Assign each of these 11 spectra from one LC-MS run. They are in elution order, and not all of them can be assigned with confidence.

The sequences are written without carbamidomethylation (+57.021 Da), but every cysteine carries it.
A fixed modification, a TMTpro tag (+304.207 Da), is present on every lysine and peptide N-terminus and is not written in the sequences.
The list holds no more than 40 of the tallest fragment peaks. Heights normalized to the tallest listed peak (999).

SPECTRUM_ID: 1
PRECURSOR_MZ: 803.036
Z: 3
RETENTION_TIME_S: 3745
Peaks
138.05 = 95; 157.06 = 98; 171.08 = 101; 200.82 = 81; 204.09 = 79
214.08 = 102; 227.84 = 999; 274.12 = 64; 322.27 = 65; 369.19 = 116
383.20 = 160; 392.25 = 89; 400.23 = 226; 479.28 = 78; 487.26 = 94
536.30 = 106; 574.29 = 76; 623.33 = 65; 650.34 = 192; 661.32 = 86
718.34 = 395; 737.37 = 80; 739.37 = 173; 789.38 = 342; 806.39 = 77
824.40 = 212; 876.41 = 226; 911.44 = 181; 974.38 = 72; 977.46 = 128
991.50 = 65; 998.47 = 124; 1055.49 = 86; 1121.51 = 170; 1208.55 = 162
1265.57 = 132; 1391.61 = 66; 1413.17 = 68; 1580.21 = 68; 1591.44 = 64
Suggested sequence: SSGNSSSSGSGSGSTSAGSSSPGAR, near certain, 99%
PTMs: only the fixed ones
Calculated mass: 2406.0816 Da
Peak labels:
  400.23 y4
  487.26 y5
  574.29 y6
  661.32 y7
  718.34 y8
  789.38 y9
  876.41 y10
  977.46 y11
  1121.51 y13
  1208.55 y14
  1265.57 y15
  392.25 b1
  479.28 b2
  536.30 b3
  650.34 b4
  737.37 b5
  824.40 b6
  911.44 b7
  998.47 b8
  1055.49 b9
  383.20 y4-NH3
  1391.61 y17-H2O
  806.39 b6-H2O

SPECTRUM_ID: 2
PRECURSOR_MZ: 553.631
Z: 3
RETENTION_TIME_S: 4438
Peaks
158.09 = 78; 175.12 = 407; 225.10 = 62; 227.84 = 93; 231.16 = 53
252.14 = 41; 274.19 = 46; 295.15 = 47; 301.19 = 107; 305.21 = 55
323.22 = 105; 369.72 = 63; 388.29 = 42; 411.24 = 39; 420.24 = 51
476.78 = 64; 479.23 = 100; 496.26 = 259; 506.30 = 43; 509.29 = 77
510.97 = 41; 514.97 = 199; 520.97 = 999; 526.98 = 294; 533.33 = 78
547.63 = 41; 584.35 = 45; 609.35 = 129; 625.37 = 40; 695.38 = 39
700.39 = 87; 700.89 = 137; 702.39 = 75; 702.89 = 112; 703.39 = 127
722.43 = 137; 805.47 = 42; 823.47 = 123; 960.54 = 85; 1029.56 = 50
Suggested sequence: RAS(ph)HTLLPSHR, near certain, 99%
PTMs: phosphorylation on S3
Calculated mass: 1657.8738 Da
Peak labels:
  175.12 y1
  496.26 y4
  609.35 y5
  722.43 y6
  823.47 y7
  960.54 y8
  231.16 b1(2+)
  158.09 y1-NH3
  295.15 y2-NH3
  479.23 y4-NH3
  805.47 y7-H2O
  1029.56 y9-H3PO4
  301.19 b3-H3PO4(2+)
  369.72 b4-H3PO4(2+)
  420.24 b5-H3PO4(2+)
  476.78 b6-H3PO4(2+)
  533.33 b7-H3PO4(2+)
  625.37 b9-H3PO4(2+)
  520.97 p-H3PO4(3+)
  547.63 p-H2O(3+)
  225.10 SH internal
  305.21 tag ion

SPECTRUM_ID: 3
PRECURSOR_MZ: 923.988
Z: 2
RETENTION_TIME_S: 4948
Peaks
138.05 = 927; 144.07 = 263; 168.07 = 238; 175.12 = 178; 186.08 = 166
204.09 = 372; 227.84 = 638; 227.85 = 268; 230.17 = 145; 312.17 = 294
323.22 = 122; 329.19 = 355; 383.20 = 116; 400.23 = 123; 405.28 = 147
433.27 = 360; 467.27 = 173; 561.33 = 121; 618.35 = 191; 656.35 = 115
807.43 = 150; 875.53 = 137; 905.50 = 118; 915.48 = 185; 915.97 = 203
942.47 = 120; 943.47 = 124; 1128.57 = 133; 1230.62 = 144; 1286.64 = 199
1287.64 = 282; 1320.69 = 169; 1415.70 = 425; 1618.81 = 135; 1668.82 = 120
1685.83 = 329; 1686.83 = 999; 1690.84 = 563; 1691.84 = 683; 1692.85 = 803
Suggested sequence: QQGTSVAQSGAQAPGR, near certain, 99%
PTMs: only the fixed ones
Calculated mass: 1845.9618 Da
Peak labels:
  175.12 y1
  329.19 y3
  400.23 y4
  656.35 y7
  942.47 y10
  1128.57 y12
  1286.64 y14
  433.27 b1
  561.33 b2
  618.35 b3
  905.50 b6
  312.17 y3-NH3
  383.20 y4-NH3
  405.28 a1
  943.47 y10 isotope
  1287.64 y14 isotope

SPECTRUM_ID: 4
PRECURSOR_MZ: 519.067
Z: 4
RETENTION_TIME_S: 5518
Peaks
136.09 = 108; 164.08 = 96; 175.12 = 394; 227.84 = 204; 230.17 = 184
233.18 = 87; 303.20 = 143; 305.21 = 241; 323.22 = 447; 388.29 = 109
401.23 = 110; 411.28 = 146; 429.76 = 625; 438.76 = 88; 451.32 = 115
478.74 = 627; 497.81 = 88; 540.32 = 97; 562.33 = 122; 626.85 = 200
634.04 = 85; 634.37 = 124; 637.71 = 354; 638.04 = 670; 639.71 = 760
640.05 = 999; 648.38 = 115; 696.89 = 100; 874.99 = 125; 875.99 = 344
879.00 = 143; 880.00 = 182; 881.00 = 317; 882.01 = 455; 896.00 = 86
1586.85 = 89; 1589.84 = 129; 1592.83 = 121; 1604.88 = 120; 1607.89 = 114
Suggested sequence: KQEEELTKR, very likely, 90%
PTMs: only the fixed ones
Calculated mass: 2072.2411 Da
Peak labels:
  175.12 y1
  411.28 y4(2+)
  540.32 y6(2+)
  497.81 b3(2+)
  562.33 b4(2+)
  626.85 b5(2+)
  305.21 tag ion

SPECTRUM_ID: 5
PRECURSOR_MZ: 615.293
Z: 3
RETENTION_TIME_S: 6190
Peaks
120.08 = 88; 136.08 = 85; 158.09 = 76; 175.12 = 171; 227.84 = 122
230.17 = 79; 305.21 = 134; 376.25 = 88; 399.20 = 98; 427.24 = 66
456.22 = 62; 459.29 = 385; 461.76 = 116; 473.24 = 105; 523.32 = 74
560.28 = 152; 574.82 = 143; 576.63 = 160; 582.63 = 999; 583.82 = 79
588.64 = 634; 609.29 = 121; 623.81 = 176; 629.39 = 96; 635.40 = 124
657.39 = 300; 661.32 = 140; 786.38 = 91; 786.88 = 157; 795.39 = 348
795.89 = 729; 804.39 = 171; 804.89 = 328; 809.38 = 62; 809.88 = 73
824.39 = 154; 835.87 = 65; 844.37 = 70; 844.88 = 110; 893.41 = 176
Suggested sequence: AFSSRS(ph)YTSGPGSR, near certain, 98%
PTMs: phosphorylation on S6
Calculated mass: 1842.8586 Da
Peak labels:
  175.12 y1
  473.24 y5
  560.28 y6
  661.32 y7
  824.39 y8
  376.25 b1
  523.32 b2
  427.24 b5(2+)
  158.09 y1-NH3
  399.20 y4-NH3
  456.22 y5-NH3
  893.41 y9-H3PO4
  461.76 b6-H3PO4(2+)
  582.63 p-H3PO4(3+)
  609.29 p-H2O(3+)
  120.08 immonium F
  136.08 immonium Y
  305.21 tag ion

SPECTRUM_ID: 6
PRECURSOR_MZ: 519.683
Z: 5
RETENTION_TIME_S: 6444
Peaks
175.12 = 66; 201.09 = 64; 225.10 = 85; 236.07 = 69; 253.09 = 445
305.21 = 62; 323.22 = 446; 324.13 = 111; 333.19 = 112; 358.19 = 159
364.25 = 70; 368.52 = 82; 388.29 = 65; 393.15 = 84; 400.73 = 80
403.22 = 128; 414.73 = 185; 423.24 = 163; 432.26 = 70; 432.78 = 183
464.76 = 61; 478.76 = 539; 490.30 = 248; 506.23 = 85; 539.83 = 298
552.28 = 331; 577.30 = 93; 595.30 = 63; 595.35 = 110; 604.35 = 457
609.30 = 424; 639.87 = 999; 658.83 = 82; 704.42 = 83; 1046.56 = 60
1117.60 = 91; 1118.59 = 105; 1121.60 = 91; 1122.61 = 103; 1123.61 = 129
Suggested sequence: DHASIQM(ox)NVAEVDKVTGR, near certain, 99%
PTMs: oxidation on M7
Calculated mass: 2593.3779 Da
Peak labels:
  175.12 y1
  333.19 y3
  432.26 y4
  432.78 y5(2+)
  490.30 y6(2+)
  539.83 y7(2+)
  604.35 y8(2+)
  639.87 y9(2+)
  358.19 b4(2+)
  414.73 b5(2+)
  478.76 b6(2+)
  552.28 b7(2+)
  609.30 b8(2+)
  658.83 b9(2+)
  595.35 y8-H2O(2+)
  1122.61 b15-H2O(2+)
  201.09 AE internal
  305.21 tag ion

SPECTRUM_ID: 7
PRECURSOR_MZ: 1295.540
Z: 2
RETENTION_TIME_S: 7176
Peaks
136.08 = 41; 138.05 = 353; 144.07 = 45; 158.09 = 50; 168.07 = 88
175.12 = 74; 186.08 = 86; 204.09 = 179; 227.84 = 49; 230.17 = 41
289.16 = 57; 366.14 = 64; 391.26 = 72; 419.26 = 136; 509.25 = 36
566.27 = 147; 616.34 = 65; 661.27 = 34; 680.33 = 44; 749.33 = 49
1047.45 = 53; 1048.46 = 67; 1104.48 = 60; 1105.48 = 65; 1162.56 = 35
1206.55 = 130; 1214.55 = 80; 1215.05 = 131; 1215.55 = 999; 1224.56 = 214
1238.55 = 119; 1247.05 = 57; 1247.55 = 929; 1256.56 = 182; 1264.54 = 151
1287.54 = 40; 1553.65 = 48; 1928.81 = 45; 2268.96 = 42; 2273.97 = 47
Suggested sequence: NM(ox)GGPYGGGNYGPGGSGGS(ph)GGYGGR, likely, 80% / NM(ox)GGPYGGGNYGPGGS(ph)GGSGGYGGR, long shot, 5%
Peak labels (top candidate):
  175.12 y1
  289.16 y3
  509.25 y5
  566.27 y6
  419.26 b1
  680.33 b4
  158.09 y1-NH3
  749.33 y9-H3PO4
  1047.45 y13-H3PO4
  1104.48 y14-H3PO4
  616.34 b4-CH4SO
  391.26 a1
  136.08 immonium Y
  1048.46 y13-H3PO4 isotope
  1105.48 y14-H3PO4 isotope

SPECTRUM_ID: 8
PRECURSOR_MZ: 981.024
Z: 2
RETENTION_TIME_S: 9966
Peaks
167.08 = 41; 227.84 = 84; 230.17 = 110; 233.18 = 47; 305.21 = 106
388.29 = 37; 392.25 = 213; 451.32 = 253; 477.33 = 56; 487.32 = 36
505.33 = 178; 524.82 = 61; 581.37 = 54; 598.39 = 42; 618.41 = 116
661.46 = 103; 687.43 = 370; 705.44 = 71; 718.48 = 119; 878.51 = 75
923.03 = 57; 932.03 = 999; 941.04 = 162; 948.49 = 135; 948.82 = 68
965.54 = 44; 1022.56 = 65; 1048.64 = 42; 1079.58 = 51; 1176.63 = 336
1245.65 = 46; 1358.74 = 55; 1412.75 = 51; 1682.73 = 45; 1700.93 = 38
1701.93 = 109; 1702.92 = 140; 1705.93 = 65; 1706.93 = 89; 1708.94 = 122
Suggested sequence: SILS(ph)PGGSCGPIK, near certain, 99%
PTMs: phosphorylation on S4
Calculated mass: 1960.0350 Da
Peak labels:
  451.32 y1
  661.46 y3
  718.48 y4
  878.51 y5
  965.54 y6
  1022.56 y7
  1079.58 y8
  1176.63 y9
  392.25 b1
  505.33 b2
  618.41 b3
  1245.65 y10-H3PO4
  1358.74 y11-H3PO4
  487.32 b2-H2O
  687.43 b4-H3PO4
  1412.75 b12-H3PO4
  477.33 a2
  932.03 p-H3PO4(2+)
  305.21 tag ion

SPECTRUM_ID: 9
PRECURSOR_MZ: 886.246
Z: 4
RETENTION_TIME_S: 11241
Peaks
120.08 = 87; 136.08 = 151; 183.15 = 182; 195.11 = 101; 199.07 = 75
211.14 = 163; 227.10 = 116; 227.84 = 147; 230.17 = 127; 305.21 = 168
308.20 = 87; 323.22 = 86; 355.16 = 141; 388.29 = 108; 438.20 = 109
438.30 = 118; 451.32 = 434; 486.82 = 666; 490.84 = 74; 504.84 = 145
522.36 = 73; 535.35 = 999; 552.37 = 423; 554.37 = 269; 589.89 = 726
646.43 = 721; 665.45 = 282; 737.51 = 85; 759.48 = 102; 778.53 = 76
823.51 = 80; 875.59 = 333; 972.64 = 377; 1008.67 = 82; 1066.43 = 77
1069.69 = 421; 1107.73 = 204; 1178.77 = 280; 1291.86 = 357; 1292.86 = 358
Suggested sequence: KASLVALPEQTAS(ph)EEETPPPLLTK, toss-up, 40% / KASLVALPEQTASEEET(ph)PPPLLTK, long shot, 35% / KASLVALPEQT(ph)ASEEETPPPLLTK, long shot, 20%
Peak labels (top candidate):
  451.32 y1
  552.37 y2
  665.45 y3
  778.53 y4
  875.59 y5
  438.30 y5(2+)
  972.64 y6
  486.82 y6(2+)
  1069.69 y7
  535.35 y7(2+)
  737.51 b1
  1008.67 b4
  504.84 b4(2+)
  1107.73 b5
  554.37 b5(2+)
  1178.77 b6
  589.89 b6(2+)
  1291.86 b7
  646.43 b7(2+)
  759.48 b9(2+)
  823.51 b10(2+)
  183.15 LP-CO internal
  195.11 PP internal
  211.14 LP internal
  227.10 PE internal
  308.20 PPL internal
  355.16 PEQ internal
  305.21 tag ion
  1292.86 b7 isotope

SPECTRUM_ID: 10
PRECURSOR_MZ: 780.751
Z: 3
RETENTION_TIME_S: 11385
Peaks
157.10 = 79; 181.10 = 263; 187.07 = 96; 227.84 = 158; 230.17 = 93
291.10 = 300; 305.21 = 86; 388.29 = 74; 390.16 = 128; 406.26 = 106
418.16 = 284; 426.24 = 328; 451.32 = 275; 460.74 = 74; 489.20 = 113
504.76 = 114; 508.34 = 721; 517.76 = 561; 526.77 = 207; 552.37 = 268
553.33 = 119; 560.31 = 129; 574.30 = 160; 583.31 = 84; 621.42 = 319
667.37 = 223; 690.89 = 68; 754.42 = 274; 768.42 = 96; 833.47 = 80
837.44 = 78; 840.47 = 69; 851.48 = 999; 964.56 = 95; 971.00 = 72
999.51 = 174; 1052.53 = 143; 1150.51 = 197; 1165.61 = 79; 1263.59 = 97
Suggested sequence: TFNTS(ph)TGGLLLPSDTK, likely, 75% / TFNTST(ph)GGLLLPSDTK, long shot, 20%
Peak labels (top candidate):
  451.32 y1
  552.37 y2
  754.42 y4
  851.48 y5
  426.24 y5(2+)
  964.56 y6
  837.44 y13(2+)
  406.26 b1
  553.33 b2
  667.37 b3
  768.42 b4
  1150.51 b8
  1263.59 b9
  833.47 y5-H2O
  1052.53 b8-H3PO4
  1165.61 b9-H3PO4
  305.21 tag ion

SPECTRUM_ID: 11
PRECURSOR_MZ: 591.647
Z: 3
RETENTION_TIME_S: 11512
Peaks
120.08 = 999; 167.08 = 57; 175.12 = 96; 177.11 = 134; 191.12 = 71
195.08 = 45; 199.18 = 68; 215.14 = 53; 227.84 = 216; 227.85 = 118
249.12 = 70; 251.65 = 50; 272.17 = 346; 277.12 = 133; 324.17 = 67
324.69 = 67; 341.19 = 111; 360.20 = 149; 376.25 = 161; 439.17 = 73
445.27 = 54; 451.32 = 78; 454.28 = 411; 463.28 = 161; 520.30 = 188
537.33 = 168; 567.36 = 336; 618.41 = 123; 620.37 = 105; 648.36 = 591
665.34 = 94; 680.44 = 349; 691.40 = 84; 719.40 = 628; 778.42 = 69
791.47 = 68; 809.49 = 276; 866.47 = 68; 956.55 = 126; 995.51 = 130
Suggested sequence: ASGQAFELILS(ph)PR, near certain, 99%
PTMs: phosphorylation on S11
Calculated mass: 1771.9194 Da
Peak labels:
  175.12 y1
  272.17 y2
  439.17 y3
  665.34 y5
  778.42 y6
  376.25 b1
  463.28 b2
  520.30 b3
  648.36 b4
  719.40 b5
  866.47 b6
  995.51 b7
  341.19 y3-H3PO4
  454.28 y4-H3PO4
  567.36 y5-H3PO4
  324.17 y5-H2O(2+)
  680.44 y6-H3PO4
  809.49 y7-H3PO4
  956.55 y8-H3PO4
  445.27 b2-H2O
  620.37 a4
  691.40 a5
  249.12 FE-CO internal
  277.12 FE internal
  120.08 immonium F

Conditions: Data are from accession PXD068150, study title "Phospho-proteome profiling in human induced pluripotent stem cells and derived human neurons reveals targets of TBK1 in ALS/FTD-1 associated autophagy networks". Species sampled: Homo sapiens. The study identifies TBK1 phosphorylation targets linked to ALS/FTD by comparing isogenic induced pluripotent stem cell lines with different TBK1 genotypes, both as proliferating stem cells and as induced excitatory neurons. Samples were multiplexed with TMTpro 18-plex labels and analysed by phosphoproteomics normalised to protein abundance. Conditions of this sample: method: TMTpro 18-plex, Orbitrap HCD MS2. Protease for the digest: trypsin. Fragmentation: HCD.